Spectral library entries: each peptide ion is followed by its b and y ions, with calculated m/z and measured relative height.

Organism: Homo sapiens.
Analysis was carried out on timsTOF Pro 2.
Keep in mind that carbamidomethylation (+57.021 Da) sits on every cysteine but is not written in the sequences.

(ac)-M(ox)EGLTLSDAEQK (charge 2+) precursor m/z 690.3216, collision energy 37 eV
• 319.096;86 (b(2))
• 376.117;82 (b(3))
• 404.214;33 (y(3))
• 475.251;18 (y(4))
• 489.201;30 (b(4))
• 590.249;37 (b(5))
• 590.278;100 (y(5))
• 677.310;14 (y(6))
• 790.365;39 (b(7))
• 790.394;29 (y(7))
• 891.442;40 (y(8))
• 1004.526;19 (y(9))
• 1061.547;37 (y(10))

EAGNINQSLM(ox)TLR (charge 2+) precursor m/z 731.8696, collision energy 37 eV
• 372.151;83 (b(4))
• 389.251;33 (y(3))
• 485.235;29 (b(5))
• 536.286;35 (y(4))
• 599.278;37 (b(6))
• 649.370;65 (y(5))
• 727.337;43 (b(7))
• 736.402;58 (y(6))
• 814.369;20 (b(8))
• 864.461;53 (y(7))
• 927.453;24 (b(9))
• 978.504;100 (y(8))
• 1205.631;17 (y(10))

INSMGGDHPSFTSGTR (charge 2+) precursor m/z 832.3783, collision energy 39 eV
• 315.166;100 (b(3))
• 446.207;77 (b(4))
• 503.228;96 (b(5))
• 668.336;60 (y(6))
• 675.277;57 (b(7))
• 755.368;40 (y(7))
• 812.336;93 (b(8))
• 852.421;78 (y(8))
• 989.480;59 (y(9))
• 1143.489;43 (b(11))
• 1218.550;30 (y(12))
• 1436.622;47 (y(14))

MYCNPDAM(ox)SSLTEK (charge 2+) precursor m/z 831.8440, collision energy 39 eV
• 276.155;58 (y(2))
• 377.203;61 (y(3))
• 455.142;75 (b(3))
• 664.351;78 (y(6))
• 666.237;100 (b(5))
• 811.387;61 (y(7))
• 852.302;56 (b(7))
• 882.424;77 (y(8))
• 1094.503;56 (y(10))
• 1208.546;32 (y(11))
• 1368.577;46 (y(12))

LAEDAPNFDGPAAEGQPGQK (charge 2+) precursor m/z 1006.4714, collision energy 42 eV
• 275.171;16 (y(2))
• 314.171;26 (b(3))
• 332.193;15 (y(3))
• 429.198;34 (b(4))
• 429.246;100 (y(4))
• 500.235;37 (b(5))
• 557.304;31 (y(5))
• 597.288;5 (b(6))
• 614.326;57 (y(6))
• 711.331;43 (b(7))
• 743.368;51 (y(7))
• 814.405;33 (y(8))
• 858.399;24 (b(8))
• 885.442;20 (y(9))
• 973.426;13 (b(9))
• 982.495;12 (y(10))
• 1030.448;21 (b(10))
• 1039.517;27 (y(11))
• 1154.544;17 (y(12))
• 1198.537;10 (b(12))
• 1269.575;12 (b(13))
• 1301.612;13 (y(13))
• 1398.617;5 (b(14))
• 1415.655;13 (y(14))
• 1512.708;4 (y(15))
• 1583.697;13 (b(16))

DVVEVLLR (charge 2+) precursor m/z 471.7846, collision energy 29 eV
• 215.103;40 (b(2))
• 288.203;27 (y(2))
• 401.287;22 (y(3))
• 500.355;78 (y(4))
• 629.398;63 (y(5))
• 728.466;100 (y(6))

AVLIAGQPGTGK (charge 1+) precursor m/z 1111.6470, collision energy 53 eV
• 459.256;100 (y(5))
• 644.336;85 (y(7))
• 653.398;41 (b(7))
• 715.373;47 (y(8))
• 828.457;54 (y(9))
• 965.541;38 (b(11))

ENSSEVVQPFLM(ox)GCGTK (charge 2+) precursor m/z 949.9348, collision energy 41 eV
• 331.125;93 (b(3))
• 522.234;100 (y(5))
• 669.269;76 (y(6))
• 745.336;65 (b(7))
• 873.395;50 (b(8))
• 1026.475;91 (y(9))
• 1253.602;94 (y(11))
• 1568.745;45 (y(14))